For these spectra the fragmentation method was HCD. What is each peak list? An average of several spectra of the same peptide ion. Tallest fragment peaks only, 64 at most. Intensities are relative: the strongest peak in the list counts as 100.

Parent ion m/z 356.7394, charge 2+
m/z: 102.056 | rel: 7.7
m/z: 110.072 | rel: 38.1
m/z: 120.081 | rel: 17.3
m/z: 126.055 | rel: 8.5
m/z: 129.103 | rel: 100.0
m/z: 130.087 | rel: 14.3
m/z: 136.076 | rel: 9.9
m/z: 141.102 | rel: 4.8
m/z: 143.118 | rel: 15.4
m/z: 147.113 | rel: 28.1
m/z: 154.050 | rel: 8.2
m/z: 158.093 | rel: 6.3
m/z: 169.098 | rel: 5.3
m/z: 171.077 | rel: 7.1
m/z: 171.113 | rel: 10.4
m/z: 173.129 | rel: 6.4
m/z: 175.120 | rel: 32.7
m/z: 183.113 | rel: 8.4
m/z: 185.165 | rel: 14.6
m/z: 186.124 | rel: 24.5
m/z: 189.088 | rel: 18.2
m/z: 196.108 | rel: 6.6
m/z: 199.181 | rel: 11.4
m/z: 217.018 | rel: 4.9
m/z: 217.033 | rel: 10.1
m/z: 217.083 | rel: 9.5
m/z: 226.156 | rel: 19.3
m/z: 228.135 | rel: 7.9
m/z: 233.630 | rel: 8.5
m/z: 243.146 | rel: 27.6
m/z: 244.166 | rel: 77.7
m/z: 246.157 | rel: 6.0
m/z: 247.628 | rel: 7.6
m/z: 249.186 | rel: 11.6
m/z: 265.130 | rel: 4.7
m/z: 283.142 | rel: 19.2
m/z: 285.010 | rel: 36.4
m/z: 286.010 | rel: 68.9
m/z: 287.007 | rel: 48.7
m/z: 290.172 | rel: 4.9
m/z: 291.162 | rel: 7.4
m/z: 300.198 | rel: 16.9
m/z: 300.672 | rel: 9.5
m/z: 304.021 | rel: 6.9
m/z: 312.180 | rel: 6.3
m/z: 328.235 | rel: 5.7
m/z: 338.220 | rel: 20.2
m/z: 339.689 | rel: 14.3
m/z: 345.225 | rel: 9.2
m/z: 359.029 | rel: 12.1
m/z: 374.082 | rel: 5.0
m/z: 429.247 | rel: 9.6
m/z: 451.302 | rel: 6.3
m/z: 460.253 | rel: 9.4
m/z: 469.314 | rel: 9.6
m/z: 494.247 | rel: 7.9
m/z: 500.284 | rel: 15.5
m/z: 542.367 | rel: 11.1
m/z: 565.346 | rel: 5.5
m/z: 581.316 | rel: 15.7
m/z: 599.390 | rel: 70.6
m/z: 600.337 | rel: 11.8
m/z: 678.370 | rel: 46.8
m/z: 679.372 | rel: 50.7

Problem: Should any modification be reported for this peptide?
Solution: None to report.

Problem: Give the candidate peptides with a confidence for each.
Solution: LGGKIPK
Estimated confidence: confident

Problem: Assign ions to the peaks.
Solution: y1-H2O at 129.103, y2 at 244.166, y6 at 599.390, y1 at 147.113, internal GGK at 243.146, b4-H2O at 338.220, b5-H2O^2 at 226.156, y6^2 at 300.198, a2 at 143.118, y1-NH3 at 130.087, y5 at 542.367, b2 at 171.113, b5 at 469.314, b3 at 228.135, b5-H2O at 451.302

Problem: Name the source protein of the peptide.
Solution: ATP-dependent zinc metalloprotease FtsH (ftsH, P0AAI3), residues 180 to 186.